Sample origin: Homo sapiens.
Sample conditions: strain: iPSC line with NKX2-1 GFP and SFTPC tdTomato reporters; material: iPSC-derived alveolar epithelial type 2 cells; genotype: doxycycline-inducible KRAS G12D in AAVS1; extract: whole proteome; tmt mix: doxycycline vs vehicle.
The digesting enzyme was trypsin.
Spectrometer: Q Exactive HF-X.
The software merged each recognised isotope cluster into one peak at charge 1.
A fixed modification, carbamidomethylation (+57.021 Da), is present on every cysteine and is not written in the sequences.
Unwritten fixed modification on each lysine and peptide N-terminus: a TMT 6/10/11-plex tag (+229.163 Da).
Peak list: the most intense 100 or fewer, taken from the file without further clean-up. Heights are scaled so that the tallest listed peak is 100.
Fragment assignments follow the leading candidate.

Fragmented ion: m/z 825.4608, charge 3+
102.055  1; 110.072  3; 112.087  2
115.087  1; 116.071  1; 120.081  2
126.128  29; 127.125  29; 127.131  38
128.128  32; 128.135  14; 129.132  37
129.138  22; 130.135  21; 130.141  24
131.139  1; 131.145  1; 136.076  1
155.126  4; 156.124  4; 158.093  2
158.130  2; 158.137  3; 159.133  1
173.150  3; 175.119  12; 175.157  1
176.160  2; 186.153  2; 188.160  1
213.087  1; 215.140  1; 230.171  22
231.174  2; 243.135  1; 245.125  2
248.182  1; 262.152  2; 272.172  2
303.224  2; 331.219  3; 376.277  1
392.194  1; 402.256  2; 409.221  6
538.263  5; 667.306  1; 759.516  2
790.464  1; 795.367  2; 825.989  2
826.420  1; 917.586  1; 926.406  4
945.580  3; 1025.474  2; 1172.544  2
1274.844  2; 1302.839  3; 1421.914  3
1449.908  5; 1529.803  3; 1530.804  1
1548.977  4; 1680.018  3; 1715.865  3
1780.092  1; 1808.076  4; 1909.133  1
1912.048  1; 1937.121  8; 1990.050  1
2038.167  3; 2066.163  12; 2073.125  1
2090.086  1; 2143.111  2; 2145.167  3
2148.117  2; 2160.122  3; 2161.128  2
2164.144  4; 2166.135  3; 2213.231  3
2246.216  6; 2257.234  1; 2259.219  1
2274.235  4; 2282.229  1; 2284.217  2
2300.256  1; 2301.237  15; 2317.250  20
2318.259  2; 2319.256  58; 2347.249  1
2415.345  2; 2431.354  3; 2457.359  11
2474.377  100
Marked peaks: 102.06 (Imm-E); 112.09 (Imm-R-NH3); 120.08 (Imm-F); 126.13 (reporter ion); 127.13 (reporter ion); 127.13 (reporter ion); 128.13 (reporter ion); 128.14 (reporter ion); 129.13 (reporter ion); 129.14 (reporter ion); 130.14 (reporter ion); 130.14 (reporter ion); 131.14 (reporter ion); 131.15 (reporter ion); 158.09 (y1-NH3); 175.12 (y1); 230.17 (tag ion); 231.17 (tag ion M+1); 245.13 (y2-NH3); 262.15 (y2); 303.22 (a1); 331.22 (b1); 392.19 (y3-NH3); 402.26 (b2); 409.22 (y3); 538.26 (y4); 667.31 (y5); 759.52 (b3); 795.37 (y6); 917.59 (a5); 926.41 (y7); 945.58 (b5); 1025.47 (y8); 1172.54 (y9); 1274.84 (a6); 1302.84 (b6); 1421.91 (a7); 1449.91 (b7); 1529.80 (y10); 1530.80 (y10 M+1); 1548.98 (b8); 1680.02 (b9); 1715.87 (y12); 1780.09 (a10); 1808.08 (b10); 1909.13 (a11); 1937.12 (b11); 2038.17 (a12); 2066.16 (b12); 2073.13 (y13); 2213.23 (b13); 2300.26 (b14); 2474.38 (parent)
Interpretation: TAKGEKFVMQEEFSR
Estimated probability: 99%
Theoretical neutral mass: 2473.3608 Da
Precursor error: -0.1 ppm
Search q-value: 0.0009
Source protein: Protein disulfide-isomerase A3 (PDIA3, P30101)
Location: 330-344
Species: Homo sapiens
Neutral mass: 2473.361 Da